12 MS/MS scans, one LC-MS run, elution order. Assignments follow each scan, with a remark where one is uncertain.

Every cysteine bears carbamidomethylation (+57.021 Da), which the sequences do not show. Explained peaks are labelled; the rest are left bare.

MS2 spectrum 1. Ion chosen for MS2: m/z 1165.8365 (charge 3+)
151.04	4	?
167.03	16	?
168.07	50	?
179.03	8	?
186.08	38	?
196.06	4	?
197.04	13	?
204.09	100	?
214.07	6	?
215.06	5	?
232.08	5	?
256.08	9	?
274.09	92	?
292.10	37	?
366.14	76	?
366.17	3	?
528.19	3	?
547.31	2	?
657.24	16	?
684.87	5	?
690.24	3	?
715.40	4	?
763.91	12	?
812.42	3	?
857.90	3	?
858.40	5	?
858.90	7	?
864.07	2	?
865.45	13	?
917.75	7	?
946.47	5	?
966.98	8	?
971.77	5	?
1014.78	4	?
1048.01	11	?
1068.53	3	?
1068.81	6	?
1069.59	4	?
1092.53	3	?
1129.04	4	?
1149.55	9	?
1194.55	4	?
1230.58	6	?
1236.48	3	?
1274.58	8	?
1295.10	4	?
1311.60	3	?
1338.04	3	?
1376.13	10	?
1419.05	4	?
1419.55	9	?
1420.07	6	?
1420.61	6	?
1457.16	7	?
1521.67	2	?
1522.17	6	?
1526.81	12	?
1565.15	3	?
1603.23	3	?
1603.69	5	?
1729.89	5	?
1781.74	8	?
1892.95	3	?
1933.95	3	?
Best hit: not identified

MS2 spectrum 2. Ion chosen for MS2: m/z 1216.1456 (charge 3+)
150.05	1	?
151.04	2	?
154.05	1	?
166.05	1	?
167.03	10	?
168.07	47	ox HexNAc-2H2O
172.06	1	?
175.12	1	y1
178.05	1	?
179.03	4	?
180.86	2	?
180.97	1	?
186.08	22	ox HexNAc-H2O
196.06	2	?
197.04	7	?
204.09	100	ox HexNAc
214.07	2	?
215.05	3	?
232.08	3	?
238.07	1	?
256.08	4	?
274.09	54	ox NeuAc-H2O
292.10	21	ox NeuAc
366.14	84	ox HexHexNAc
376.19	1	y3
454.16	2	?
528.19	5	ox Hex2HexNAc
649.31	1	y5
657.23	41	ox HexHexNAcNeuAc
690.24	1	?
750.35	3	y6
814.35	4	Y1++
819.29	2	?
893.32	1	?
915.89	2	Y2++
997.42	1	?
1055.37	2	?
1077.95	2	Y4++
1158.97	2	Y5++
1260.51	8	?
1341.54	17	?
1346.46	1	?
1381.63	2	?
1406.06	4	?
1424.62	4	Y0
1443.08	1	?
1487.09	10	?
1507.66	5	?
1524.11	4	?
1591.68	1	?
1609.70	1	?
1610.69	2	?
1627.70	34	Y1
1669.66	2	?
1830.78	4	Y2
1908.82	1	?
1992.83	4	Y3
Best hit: MDGASNVTCINSR plus an N-glycan near 2222 Da; its composition is open
Probability: 90%

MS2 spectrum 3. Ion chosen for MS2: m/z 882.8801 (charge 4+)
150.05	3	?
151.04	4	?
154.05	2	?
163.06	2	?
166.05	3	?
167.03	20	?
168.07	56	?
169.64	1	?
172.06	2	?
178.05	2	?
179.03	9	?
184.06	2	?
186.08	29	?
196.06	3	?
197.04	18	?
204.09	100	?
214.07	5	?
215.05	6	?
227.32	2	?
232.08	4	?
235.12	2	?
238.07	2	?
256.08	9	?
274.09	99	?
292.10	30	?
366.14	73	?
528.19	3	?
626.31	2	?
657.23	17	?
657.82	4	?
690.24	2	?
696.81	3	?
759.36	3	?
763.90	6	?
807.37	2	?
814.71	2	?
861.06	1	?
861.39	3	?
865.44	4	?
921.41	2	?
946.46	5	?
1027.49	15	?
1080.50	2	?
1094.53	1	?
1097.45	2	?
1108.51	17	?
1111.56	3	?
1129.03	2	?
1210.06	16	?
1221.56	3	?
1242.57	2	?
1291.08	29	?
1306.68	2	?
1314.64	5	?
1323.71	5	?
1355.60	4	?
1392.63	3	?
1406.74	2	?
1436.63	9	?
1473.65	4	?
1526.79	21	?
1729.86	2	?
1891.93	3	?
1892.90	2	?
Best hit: none found

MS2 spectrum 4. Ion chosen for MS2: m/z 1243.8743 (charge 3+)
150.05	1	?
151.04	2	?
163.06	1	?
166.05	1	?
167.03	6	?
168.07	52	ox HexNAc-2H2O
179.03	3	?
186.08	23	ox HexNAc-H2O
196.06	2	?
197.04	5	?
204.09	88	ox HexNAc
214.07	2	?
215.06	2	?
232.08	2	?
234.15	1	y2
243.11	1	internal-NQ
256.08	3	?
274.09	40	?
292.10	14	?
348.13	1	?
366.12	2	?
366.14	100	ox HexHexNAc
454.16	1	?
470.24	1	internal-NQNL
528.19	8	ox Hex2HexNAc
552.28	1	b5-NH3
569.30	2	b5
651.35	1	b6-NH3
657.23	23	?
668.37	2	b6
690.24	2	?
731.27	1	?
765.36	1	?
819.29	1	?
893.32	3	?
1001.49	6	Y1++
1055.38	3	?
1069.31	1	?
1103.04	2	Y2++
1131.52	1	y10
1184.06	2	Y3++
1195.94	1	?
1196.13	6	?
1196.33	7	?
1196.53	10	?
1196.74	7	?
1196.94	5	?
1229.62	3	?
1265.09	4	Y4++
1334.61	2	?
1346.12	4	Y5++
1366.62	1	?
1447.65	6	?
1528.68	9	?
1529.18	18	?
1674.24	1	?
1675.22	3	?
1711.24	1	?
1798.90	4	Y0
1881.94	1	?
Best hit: VNQNLVYESGSLNFSK with an N-glycan of about 1931 Da, composition not settled
Probability: 90%

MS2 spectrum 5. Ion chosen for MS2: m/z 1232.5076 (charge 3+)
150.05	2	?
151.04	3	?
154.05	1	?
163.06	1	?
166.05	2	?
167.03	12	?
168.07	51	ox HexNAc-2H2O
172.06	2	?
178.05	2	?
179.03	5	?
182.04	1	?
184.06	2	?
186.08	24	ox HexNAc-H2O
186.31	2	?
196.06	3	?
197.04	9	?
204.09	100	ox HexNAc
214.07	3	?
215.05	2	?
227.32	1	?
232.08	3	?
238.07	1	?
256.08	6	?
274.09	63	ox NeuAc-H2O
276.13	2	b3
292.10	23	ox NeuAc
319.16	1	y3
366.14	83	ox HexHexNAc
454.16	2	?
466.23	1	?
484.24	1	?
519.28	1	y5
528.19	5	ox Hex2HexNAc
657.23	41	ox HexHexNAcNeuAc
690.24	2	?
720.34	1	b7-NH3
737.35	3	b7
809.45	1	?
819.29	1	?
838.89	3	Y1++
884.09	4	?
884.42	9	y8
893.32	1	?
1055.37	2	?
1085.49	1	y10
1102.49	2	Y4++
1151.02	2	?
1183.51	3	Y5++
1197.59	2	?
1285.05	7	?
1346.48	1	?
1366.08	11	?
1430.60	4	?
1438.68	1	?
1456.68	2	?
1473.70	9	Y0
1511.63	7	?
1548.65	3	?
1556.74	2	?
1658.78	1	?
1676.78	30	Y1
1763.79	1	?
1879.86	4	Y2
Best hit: GAFISNFSMTVDGK with an N-glycan of about 2222 Da, composition not settled
Probability: 90%

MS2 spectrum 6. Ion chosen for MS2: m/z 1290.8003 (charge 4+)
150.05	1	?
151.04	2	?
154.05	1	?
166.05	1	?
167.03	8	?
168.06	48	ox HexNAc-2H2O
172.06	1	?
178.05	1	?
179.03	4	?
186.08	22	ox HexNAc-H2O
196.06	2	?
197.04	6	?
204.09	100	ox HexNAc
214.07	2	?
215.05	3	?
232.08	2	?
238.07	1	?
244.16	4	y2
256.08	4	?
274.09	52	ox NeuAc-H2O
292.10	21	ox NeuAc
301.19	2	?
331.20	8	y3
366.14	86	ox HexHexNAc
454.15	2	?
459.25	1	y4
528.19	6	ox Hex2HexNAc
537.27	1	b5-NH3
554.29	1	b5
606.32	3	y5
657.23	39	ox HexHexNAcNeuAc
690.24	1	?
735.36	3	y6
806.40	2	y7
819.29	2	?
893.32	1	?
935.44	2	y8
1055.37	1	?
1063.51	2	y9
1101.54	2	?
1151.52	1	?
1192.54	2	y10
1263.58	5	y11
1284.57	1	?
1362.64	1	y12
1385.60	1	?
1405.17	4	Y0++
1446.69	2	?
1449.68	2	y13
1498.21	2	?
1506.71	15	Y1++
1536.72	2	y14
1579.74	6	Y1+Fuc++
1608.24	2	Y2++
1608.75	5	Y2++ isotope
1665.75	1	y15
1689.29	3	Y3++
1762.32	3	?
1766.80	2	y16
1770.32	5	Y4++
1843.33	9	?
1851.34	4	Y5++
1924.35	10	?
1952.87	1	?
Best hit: LPTQN(+2350.83)ITFQTESSVAEQEAEFQSPK
Probability: 90%
Mass error: -0.7 ppm
Bond coverage: 16 of 24
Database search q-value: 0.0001
Order not fixed by the main ion series: L1-N5, I6-Q9, P24-K25

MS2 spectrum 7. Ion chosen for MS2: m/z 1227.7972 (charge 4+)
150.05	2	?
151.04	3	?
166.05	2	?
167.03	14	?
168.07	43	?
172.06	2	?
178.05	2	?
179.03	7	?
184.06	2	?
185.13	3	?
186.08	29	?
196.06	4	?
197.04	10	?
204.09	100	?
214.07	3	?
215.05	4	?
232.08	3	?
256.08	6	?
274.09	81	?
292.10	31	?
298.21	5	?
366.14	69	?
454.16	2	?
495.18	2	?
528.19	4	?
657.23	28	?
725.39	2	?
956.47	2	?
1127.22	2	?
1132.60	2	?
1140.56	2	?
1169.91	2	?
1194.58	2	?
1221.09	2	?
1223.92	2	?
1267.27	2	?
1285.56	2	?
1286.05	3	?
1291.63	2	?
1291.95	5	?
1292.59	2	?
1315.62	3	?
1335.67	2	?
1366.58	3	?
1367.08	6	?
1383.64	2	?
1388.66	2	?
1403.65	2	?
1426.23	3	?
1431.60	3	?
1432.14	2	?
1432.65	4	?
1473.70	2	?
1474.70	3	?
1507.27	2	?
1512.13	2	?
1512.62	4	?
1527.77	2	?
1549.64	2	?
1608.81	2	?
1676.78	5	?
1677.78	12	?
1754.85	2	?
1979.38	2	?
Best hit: unidentified

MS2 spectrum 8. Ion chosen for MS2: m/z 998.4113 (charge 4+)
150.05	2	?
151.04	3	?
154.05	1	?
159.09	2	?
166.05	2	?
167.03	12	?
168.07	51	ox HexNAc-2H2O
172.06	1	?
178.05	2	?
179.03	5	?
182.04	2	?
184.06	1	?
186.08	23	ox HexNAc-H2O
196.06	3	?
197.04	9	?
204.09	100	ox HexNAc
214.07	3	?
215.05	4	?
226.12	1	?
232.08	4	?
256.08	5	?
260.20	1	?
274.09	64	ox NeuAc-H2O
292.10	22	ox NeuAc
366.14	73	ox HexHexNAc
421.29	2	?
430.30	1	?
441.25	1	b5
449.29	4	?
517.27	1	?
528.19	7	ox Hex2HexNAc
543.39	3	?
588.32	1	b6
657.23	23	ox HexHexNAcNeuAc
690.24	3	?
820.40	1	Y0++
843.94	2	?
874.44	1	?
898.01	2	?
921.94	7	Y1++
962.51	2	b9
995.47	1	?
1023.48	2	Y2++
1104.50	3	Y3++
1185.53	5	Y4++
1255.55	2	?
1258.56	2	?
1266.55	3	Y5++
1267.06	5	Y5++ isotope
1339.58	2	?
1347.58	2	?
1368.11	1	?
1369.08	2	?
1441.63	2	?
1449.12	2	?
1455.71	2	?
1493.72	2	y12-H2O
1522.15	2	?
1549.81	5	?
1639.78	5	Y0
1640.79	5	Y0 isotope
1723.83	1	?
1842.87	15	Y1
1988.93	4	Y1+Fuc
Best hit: AGLQAFFQVQECN(+2350.83)K
Probability: 90%
Mass error: +0.8 ppm
Bond coverage: 3 of 13
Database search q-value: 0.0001
Order not fixed by the main ion series: A1-A5, F7-V9, Q10-K14

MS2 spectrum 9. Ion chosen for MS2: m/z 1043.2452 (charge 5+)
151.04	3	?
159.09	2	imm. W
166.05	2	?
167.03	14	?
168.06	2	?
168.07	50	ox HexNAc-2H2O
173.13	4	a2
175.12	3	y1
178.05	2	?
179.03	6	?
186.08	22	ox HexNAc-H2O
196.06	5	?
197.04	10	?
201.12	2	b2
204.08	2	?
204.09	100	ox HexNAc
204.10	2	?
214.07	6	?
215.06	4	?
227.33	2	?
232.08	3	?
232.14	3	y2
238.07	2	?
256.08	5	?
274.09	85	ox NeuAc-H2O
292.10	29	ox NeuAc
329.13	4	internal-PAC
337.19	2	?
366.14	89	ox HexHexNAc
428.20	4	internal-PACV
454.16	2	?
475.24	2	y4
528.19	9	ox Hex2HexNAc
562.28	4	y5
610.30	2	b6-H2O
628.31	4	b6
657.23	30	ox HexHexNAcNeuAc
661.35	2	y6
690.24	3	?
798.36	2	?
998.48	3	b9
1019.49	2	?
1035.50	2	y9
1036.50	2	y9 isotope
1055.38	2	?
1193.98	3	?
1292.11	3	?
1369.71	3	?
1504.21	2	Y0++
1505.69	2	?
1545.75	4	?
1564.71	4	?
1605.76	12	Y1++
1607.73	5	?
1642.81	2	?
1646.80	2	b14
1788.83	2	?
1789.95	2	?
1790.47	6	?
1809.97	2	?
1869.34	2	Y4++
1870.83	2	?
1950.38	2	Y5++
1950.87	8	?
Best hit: SIPACVPWSPYLFQPN(+2204.77)DTCIVSGWGR
Probability: 90%
Mass error: +0.3 ppm
Bond coverage: 10 of 25
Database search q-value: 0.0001
Order not fixed by the main ion series: S1-I2, P3-V6, P7-S9, P10-Q14, P15-D17, T18-I20, G23-W24

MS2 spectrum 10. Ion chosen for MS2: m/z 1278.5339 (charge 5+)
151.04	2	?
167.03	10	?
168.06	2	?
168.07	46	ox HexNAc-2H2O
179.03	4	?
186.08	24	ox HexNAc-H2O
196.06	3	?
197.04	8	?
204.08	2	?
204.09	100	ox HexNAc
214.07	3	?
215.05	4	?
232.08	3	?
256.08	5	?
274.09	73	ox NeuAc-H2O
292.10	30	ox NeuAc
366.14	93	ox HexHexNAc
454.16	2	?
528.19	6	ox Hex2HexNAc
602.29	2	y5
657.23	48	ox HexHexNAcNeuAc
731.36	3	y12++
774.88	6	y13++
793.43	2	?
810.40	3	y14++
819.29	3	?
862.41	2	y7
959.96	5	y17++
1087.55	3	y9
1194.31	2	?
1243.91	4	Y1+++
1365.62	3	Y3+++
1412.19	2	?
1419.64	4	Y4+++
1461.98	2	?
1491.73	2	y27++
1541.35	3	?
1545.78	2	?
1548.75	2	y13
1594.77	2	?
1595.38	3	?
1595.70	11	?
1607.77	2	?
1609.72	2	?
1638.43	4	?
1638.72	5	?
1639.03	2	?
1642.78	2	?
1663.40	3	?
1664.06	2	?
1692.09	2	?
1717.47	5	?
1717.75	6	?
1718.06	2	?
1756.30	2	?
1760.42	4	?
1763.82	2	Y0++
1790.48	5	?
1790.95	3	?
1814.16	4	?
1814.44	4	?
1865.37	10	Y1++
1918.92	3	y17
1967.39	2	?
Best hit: NCGVN(+2861.00)CSGDVFTALIGEIASPNYPKPYPENSR picked at isotope +1
Probability: 90%
Bond coverage: 8 of 31
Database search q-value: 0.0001
Order not fixed by the main ion series: N1-N5, C6-I15, G16-I18, P21-Y23, P24-K25, P26-Y27, P28-R32

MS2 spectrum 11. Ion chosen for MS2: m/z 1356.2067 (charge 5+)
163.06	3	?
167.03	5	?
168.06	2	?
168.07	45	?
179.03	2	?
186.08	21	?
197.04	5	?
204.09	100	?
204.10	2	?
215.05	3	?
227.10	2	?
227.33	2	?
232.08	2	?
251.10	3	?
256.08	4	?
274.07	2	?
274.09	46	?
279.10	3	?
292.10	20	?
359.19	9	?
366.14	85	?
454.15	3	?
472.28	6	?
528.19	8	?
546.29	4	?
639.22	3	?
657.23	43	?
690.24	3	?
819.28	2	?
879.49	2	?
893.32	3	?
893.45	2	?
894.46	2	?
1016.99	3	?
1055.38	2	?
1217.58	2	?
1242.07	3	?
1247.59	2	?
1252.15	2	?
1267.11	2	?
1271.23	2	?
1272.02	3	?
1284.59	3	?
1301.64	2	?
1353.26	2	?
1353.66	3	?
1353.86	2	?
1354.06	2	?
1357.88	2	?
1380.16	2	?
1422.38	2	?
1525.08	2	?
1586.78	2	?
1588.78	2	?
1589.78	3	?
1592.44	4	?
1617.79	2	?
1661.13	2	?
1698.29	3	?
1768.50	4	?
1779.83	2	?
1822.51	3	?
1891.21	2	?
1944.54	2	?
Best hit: no reliable match

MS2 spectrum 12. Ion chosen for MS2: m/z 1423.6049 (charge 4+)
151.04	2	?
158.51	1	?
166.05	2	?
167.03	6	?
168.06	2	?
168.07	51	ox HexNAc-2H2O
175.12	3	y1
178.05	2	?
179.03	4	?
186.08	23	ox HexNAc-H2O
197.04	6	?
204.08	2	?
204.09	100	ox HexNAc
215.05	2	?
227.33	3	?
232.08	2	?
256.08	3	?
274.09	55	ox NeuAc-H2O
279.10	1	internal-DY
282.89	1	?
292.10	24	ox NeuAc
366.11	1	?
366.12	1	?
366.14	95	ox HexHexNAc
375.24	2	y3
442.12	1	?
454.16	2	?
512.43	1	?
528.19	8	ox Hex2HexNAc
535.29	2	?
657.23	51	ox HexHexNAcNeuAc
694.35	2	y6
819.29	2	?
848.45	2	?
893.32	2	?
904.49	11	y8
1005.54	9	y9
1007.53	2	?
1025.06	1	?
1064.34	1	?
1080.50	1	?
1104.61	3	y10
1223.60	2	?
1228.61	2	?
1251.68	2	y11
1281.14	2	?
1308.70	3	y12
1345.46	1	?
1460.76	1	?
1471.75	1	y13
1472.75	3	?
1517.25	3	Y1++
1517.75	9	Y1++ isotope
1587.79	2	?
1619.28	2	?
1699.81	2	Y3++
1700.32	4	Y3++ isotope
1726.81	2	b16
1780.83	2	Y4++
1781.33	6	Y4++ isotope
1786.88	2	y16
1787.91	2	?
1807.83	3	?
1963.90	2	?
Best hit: AN(+2861.00)LSSQALQMSLDYGFVTPLTSMSIR
Probability: 90%
Mass error: -2.4 ppm
Bond coverage: 10 of 25
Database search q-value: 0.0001
Order not fixed by the main ion series: A1-M10, S11-D13, P19-L20, T21-M23, S24-I25

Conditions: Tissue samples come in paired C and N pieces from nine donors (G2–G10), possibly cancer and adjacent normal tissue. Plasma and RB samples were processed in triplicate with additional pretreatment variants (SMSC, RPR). Sample conditions: material: plasma. Digested with trypsin. Fragmentation mode: HCD.